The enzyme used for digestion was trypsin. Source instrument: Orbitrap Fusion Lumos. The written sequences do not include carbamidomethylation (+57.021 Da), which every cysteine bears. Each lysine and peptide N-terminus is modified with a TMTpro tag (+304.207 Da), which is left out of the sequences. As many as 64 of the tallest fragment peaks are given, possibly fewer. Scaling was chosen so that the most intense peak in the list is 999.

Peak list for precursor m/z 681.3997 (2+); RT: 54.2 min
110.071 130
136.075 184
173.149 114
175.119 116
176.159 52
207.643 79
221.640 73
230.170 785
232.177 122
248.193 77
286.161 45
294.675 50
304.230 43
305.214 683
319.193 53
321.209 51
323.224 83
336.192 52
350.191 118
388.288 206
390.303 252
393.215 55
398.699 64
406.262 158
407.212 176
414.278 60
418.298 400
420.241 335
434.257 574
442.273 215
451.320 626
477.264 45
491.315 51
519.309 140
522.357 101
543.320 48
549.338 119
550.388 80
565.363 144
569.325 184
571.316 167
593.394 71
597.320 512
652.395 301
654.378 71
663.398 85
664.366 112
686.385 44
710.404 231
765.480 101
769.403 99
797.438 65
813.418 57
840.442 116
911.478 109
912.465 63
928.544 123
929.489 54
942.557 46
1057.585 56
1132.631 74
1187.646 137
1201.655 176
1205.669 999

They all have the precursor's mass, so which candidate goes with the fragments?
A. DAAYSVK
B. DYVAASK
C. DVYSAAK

C, peptide DVYSAAK.

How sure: secure, 99%
Fragment annotation:
whole tag 305.21
y1 451.32
b1 420.24
Imm-Y 136.08
b2 519.31
b5 840.44
b3-H2O 664.37
b6 911.48
y2 522.36
b4 769.40
y4-NH3 663.40
y3 593.39
a3 654.38
a2 491.32
y6 942.56